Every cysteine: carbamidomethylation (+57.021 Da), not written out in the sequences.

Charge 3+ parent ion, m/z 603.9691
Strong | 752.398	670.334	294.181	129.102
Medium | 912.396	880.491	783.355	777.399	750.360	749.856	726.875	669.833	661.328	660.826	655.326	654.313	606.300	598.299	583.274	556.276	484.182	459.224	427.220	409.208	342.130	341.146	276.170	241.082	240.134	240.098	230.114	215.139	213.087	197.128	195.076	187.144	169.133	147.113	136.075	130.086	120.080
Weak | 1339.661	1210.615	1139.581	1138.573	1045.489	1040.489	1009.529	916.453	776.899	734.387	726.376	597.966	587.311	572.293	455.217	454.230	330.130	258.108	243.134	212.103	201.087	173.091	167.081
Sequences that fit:
1. QETIEAEEKPVFDFK | 99%
Modifications: none; Elemental formula: C82H124N18O28; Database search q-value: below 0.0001; Order taken from the database: Q1-E2, E5-A6, P10-V11
Peaks accounted for:
Imm-F: 120.080
y(1)-H2O: 129.102
y(1)-NH3: 130.086
y(1): 147.113
internal PV-CO: 169.133
internal EA-CO: 173.091
internal TI-CO: 187.144
internal PV: 197.128
internal EA: 201.087
internal TI: 215.139
a(2): 230.114
b(2)-H2O: 240.098
b(2)-NH3: 241.082
internal IE: 243.134
b(2): 258.108
y(2)-H2O: 276.170
y(2): 294.181
internal EAE: 330.130
b(3)-H2O: 341.146
b(3)-NH3: 342.130
y(3): 409.208
b(4)-H2O: 454.230
b(4)-NH3: 455.217
internal PVFD: 459.224
y(4): 556.276
b(5)-H2O: 583.274
precursor-H2O^3: 597.966
precursor-NH3^3: 598.299
b(6)-H2O: 654.313
y(11)-H2O^2: 660.826
y(11)-H2O^2+i: 661.328
y(11)^2: 669.833
y(12)^2: 726.376
y(6)-H2O: 734.387
b(13)-H2O^2: 749.856
b(13)-H2O^2+i: 750.360
y(6): 752.398
y(13)^2: 776.899
b(7)-H2O: 783.355
y(7): 880.491
b(8)-H2O: 912.396
y(8): 1009.529
b(9)-H2O: 1040.489
y(9): 1138.573
y(9)+i: 1139.581

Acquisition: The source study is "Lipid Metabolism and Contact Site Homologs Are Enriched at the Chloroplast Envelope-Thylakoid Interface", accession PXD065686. Taxon: Lathyrus oleraceus. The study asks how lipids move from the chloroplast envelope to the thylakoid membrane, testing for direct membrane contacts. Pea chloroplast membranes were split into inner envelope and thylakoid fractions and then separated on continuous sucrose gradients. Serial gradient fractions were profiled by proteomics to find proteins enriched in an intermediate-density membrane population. Sample details: material: chloroplast membrane fraction; extract: sucrose gradient membrane fraction, in-gel tryptic digest. Digestion protease: trypsin. Mass spectrometer used: Orbitrap Eclipse.